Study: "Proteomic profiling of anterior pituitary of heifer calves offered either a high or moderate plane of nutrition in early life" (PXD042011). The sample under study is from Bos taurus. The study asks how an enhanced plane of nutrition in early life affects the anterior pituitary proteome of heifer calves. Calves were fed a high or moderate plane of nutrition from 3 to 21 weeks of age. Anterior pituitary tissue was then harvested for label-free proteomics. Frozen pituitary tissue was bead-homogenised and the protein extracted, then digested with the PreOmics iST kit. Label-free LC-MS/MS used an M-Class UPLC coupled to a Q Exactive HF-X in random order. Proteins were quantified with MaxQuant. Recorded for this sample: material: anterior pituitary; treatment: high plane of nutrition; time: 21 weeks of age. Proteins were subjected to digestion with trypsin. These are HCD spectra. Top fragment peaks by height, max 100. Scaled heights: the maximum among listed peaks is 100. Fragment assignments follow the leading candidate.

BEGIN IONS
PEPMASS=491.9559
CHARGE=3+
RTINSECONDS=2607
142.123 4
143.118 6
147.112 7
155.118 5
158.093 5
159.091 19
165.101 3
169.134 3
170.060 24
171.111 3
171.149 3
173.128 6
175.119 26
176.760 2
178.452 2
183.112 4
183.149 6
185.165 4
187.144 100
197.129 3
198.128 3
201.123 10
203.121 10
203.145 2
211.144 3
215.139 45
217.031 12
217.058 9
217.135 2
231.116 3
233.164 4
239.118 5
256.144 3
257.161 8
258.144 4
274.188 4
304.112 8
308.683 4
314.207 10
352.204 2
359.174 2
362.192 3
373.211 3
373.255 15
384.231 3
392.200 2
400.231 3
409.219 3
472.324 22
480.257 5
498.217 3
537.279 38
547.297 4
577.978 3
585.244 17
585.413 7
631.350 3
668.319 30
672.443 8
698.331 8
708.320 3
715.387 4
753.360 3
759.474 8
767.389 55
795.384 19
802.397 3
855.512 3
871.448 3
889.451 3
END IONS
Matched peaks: y1-NH3 158.093; y1 175.119; y2-NH3 257.161; y2 274.188; y3 373.255; b3 384.231; y4 472.324; b4 547.297; y5 585.413; y6 672.443; b6 715.387; y7 759.474; b8-H2O 871.448; b8 889.451
Peptide candidates:
#1 LNRYPASSLVVVR (prob. 99%)
Formula: C66H112N20O18 | Explained intensity: 18% | Measured neutral mass: 1472.846 Da